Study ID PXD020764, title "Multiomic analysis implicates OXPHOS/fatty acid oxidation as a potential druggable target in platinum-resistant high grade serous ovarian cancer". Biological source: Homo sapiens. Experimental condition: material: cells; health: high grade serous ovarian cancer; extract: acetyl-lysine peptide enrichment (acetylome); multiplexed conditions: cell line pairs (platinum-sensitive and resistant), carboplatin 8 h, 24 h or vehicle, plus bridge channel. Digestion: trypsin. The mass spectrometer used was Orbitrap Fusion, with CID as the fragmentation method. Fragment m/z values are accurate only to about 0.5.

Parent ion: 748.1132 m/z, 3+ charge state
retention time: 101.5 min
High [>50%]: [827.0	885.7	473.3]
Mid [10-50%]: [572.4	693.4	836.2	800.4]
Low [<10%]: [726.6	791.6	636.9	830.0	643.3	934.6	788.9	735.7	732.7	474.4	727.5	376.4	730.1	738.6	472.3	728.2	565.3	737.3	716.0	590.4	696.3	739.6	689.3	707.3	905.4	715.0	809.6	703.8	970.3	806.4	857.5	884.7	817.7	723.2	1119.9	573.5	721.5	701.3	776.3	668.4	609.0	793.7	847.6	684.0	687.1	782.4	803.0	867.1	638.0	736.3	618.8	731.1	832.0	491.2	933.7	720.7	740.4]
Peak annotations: 376.4 = y1; 473.3 = y2; 474.4 = y2 M+1; 572.4 = y3; 573.5 = y3 M+1; 636.9 = b11(2+); 643.3 = y4; 693.4 = b12(2+); 726.6 = y5-18; 791.6 = b14-18(2+); 800.4 = b14(2+); 806.4 = b6; 827.0 = b15-18(2+); 836.2 = b15(2+); 857.5 = y6; 885.7 = b16(2+); 934.6 = b8
Possible sequences:
* [+229.1629]-VMTSGTGAPAK[+42.0106]IITAVPK[+229.1629] (confidence 0.90)
Elemental formula: C95[13C]8H178N22[15N]2O28S; Precursor error: +0.2 ppm; Explained intensity: 72%; Cleavages seen: 8 of 17; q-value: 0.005; Protein match: Host cell factor 1 (HCFC1, P51610); Location: 803-820; Species: Homo sapiens; Precursor neutral mass: 2241.318 Da; Order taken from the database: V1-T6, G7-A8, P9-K11, I13-T14